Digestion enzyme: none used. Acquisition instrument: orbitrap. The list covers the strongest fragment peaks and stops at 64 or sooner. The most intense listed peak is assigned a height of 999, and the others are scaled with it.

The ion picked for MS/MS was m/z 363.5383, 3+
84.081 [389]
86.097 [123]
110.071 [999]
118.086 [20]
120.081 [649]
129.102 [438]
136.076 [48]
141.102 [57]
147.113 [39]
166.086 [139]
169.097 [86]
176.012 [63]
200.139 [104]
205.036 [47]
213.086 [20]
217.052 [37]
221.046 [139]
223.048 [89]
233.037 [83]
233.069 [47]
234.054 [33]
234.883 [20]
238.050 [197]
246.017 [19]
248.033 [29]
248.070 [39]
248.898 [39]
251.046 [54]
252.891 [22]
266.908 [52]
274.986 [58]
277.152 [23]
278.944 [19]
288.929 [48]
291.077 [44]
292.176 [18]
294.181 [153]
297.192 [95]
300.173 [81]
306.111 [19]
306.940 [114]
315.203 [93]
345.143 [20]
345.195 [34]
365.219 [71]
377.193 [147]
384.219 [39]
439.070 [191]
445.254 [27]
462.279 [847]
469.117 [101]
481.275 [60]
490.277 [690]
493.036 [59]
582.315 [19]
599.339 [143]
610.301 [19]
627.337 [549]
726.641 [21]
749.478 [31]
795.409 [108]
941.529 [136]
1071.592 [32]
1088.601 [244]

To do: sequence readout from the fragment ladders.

Precursor at m/z 363.5383 and 3+, hence neutral mass 1087.593 Da.

y ions read from the C-terminal end; the starting point is water plus a proton (19.018):
y1 166.086: +147.068 = F
y2 294.181: +128.095 = K
y3 365.219: +71.038 = A
y4 462.279: +97.060 = P
y5 599.339: +137.060 = H
MH+ exceeds the last y ion by 489.26, corresponding to a gap (residues unknown)

Start at 1.007 (a proton) and follow the b series from the N-terminus:
b(n) 377.193: +376.186 = a gap (residues unknown)
b(n) 490.277: +113.084 = L/I
b(n) 627.337: +137.060 = H

These singly charged ions give only part of the sequence: [376.186]LHPAKF. Mass does not tell L from I, so L stands for either.

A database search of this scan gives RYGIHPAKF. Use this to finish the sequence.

Gap 376.186 -> RYG (376.186)
Calculated mass 1087.593 Da; observed 1087.593 Da.

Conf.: very high, 99%
Fragment ions: 84.081 [imm. K-NH3], 86.097 [imm. L/I], 110.071 [imm. H], 120.081 [imm. F], 136.076 [imm. Y], 141.102 [int. PA-CO], 166.086 [y1], 169.097 [int. PA], 200.139 [int. AK], 277.152 [y2-NH3], 292.176 [a2], 294.181 [y2], 297.192 [int. PAK], 300.173 [y5²⁺], 365.219 [y3], 377.193 [b3], 462.279 [y4], 490.277 [b4], 599.339 [y5], 610.301 [b5-NH3], 627.337 [b5], 1088.601 [parent]